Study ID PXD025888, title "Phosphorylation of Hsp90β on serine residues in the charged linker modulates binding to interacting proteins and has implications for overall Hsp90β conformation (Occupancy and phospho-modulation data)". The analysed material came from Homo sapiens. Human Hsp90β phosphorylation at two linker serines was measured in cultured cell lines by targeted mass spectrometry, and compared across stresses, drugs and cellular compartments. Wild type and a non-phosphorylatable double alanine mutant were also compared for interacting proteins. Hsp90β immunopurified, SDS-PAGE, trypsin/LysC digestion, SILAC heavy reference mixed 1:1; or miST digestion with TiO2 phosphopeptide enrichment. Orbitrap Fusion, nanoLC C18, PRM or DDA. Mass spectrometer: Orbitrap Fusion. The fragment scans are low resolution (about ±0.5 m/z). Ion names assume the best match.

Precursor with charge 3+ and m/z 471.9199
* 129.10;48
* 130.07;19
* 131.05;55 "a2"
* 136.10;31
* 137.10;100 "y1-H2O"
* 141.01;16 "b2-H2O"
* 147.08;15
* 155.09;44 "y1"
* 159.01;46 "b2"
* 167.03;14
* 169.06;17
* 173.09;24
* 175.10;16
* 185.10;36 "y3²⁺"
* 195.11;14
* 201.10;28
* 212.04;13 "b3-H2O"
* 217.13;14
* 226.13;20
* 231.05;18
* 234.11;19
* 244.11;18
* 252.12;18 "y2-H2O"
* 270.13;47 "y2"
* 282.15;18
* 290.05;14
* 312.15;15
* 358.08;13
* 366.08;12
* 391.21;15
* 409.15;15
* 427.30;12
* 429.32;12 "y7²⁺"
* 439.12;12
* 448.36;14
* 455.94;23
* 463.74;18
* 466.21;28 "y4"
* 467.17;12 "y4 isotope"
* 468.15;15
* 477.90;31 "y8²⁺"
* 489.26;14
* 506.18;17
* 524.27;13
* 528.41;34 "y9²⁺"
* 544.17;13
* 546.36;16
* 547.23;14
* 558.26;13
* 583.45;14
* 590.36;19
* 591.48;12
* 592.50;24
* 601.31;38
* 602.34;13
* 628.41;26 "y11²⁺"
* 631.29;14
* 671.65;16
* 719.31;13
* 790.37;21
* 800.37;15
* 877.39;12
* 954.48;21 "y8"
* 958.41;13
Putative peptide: ASAETPR(+10)PQPVDK(+8) (confidence 99%)
Mods: a heavy SILAC label on R7 and a heavy SILAC label on K13 | Formula: C47[13C]12H98N12[15N]6O21 | Precursor mass error: +0.0 ppm | Taxon: Homo sapiens | Observed mass: 1412.738 Da